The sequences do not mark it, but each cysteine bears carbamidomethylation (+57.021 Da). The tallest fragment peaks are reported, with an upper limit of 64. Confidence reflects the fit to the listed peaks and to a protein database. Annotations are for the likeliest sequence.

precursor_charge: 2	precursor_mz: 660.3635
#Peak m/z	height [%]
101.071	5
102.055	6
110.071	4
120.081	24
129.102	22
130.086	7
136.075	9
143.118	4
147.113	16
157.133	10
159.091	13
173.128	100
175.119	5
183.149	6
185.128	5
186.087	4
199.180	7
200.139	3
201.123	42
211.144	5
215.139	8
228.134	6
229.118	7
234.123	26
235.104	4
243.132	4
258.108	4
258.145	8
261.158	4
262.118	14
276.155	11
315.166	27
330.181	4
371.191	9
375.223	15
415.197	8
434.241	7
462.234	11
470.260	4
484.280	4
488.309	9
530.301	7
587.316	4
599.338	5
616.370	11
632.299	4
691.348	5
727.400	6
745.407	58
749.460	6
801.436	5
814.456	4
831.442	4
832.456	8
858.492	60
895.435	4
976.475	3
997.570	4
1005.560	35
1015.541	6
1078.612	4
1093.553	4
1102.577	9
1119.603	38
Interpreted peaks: 101.07 immonium Q, 102.06 immonium E, 120.08 immonium F, 129.10 y1-H2O, 130.09 y1-NH3, 147.11 y1, 173.13 a2, 200.14 internal LN-CO, 201.12 b2, 215.14 internal IE-CO, 228.13 internal LN, 229.12 internal VE, 234.12 internal NF-CO, 243.13 internal IE, 258.11 internal EQ, 258.15 y2-H2O, 261.16 internal FI, 262.12 internal NF, 276.16 y2, 315.17 b3, 371.19 internal IEQ, 375.22 y3, 434.24 a4, 462.23 b4, 470.26 internal EQIV, 484.28 internal IEQI, 488.31 y4, 599.34 y5-NH3, 616.37 y5, 727.40 y6-H2O, 745.41 y6, 858.49 y7, 1005.56 y8, 1102.58 y9-NH3, 1119.60 y9
Putative IDs:
1. SLNFIEQIVEK | 99%
Modified residues: none | Observed mass: 1318.712 Da | Order not fixed by the main ion series: S1-L2

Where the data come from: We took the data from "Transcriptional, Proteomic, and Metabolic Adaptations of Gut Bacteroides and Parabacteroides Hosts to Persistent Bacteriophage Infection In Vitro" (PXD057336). Digestion protease: trypsin. Note that the data were acquired on Orbitrap Exploris 480 with HCD fragmentation.